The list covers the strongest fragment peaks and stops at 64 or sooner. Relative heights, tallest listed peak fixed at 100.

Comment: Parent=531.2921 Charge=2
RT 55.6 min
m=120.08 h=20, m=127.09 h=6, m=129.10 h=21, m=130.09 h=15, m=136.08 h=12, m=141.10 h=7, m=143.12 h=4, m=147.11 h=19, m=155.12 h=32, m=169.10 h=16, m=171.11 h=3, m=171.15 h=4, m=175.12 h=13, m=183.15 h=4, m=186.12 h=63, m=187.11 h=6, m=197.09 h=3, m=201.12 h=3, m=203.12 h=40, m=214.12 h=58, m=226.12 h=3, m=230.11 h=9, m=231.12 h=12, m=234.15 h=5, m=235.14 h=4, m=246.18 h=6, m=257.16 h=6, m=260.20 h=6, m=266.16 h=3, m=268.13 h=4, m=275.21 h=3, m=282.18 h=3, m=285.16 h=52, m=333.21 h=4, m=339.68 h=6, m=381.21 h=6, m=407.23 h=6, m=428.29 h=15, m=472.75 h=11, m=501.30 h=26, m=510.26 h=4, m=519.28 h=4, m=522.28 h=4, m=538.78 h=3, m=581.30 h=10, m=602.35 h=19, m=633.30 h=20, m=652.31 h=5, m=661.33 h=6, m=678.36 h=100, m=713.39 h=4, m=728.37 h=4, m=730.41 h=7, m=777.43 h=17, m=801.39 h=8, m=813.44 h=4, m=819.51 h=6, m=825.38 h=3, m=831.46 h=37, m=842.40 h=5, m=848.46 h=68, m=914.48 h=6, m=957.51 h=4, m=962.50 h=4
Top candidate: AAAAVVEFQR 85%
Elemental formula: C47H76N14O14
Theoretical neutral mass: 1060.5665 Da
Matched intensity: 47%
Backbone bonds with an ion: 4 of 9
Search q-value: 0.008
Protein match: 26S proteasome non-ATPase regulatory subunit 11 (PSMD11, O00231)
Location: 2-11
Organism: Homo sapiens
Fragment ions:
175.12 y(1)
678.36 y(5)
339.68 y(5)++
777.43 y(6)
848.46 y(7)
214.12 b(3)
285.16 b(4)
661.33 y(5)-NH3
186.12 a(3)
257.16 a(4)
522.28 precursor-H2O++
143.12 AV-CO internal
171.11 AV internal
120.08 imm. F

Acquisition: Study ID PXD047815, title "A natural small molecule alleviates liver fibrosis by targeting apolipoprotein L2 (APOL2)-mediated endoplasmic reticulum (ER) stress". Organism(s): Homo sapiens. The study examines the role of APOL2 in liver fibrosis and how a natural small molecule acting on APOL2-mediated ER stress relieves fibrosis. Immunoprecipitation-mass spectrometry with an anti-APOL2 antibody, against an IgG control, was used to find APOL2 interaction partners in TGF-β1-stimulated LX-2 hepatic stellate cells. Sample conditions: strain: LX-2; material: cell lysate; treatment: TGF-β1. Digestion enzyme: trypsin. Run on Q Exactive, fragmented with HCD.